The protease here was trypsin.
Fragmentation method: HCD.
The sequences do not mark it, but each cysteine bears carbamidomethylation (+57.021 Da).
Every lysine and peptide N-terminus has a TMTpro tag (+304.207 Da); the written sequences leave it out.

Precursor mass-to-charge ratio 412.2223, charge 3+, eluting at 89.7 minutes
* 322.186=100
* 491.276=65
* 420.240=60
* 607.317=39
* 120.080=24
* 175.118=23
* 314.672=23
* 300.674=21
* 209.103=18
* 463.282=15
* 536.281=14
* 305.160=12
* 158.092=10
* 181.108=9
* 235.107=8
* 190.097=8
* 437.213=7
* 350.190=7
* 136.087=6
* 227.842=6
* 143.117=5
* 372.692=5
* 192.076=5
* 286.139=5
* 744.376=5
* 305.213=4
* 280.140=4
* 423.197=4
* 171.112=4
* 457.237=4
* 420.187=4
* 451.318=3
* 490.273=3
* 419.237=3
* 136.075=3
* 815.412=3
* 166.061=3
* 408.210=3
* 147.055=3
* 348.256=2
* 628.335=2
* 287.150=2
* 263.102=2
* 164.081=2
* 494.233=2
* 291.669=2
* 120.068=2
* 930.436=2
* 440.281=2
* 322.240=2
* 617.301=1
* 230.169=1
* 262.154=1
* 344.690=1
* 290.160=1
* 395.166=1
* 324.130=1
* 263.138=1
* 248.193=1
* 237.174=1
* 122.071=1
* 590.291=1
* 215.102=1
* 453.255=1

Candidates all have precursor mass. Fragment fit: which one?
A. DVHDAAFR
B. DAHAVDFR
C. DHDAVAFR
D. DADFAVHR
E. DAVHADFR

Selected: B, DAHAVDFR. For the b and y ions, the match counts are 6 for A, 15 for B, 6 for C, 7 for D and 10 for E.

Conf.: firm, 99%
Assignments: imm F at 120.080; int. AV-CO at 143.117; y1-NH3 at 158.092; int. AV at 171.112; y1 at 175.118; int. AH-CO at 181.108; int. AH at 209.103; int. VD at 215.102; int. DF-CO at 235.107; int. DF at 263.102; int. AHA at 280.140; int. AVD at 286.139; y2-NH3 at 305.160; intact tag at 305.213; b3²⁺ at 314.672; y2 at 322.186; b4²⁺ at 350.190; y6²⁺ at 372.692; y7²⁺ at 408.210; y3-NH3 at 420.187; b1 at 420.240; int. HAVD at 423.197; y3 at 437.213; b6²⁺ at 457.237; a2 at 463.282; b2 at 491.276; y4 at 536.281; y5-NH3 at 590.291; y5 at 607.317; b3 at 628.335; y6 at 744.376; y7 at 815.412